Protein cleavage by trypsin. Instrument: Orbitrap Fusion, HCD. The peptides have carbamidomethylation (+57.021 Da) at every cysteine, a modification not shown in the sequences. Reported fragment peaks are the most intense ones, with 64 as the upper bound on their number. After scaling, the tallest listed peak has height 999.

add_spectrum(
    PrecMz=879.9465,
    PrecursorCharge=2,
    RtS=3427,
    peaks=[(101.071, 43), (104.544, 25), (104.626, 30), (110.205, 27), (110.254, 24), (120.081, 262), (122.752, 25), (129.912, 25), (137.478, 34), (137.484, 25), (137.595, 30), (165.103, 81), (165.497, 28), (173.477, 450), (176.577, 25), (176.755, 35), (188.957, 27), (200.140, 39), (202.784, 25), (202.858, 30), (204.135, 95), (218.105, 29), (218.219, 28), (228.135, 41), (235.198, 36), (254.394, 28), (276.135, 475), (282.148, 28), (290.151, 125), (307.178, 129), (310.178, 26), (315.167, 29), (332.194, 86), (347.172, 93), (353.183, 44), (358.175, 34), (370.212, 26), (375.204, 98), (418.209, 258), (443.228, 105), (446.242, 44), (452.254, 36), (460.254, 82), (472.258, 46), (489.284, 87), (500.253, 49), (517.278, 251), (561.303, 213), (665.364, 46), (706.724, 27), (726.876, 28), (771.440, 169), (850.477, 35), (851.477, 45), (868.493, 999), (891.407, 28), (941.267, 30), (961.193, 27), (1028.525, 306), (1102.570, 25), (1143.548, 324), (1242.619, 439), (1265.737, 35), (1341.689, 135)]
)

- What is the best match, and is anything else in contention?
  * AAFQVVDCPPLTQQGK: 0.99

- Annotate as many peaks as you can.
  204.135	y2
332.194	y3
460.254	y4
561.303	y5
771.440	y7
868.493	y8
1028.525	y9
1143.548	y10
1242.619	y11
1341.689	y12
290.151	b3
418.209	b4
517.278	b5
891.407	b8
315.167	y3-NH3
443.228	y4-NH3
850.477	y8-H2O
500.253	b5-NH3
489.284	a5
200.140	int. QV-CO
228.135	int. QV
276.135	int. FQ
347.172	int. AFQ
358.175	int. TQQ
375.204	int. FQV
446.242	int. AFQV
665.364	int. PPLTQQ
101.071	immonium Q
120.081	immonium F

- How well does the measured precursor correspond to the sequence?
  Taking 879.9458 as the calculated m/z, the error equals +0.8 ppm.

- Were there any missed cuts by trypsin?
  It has none.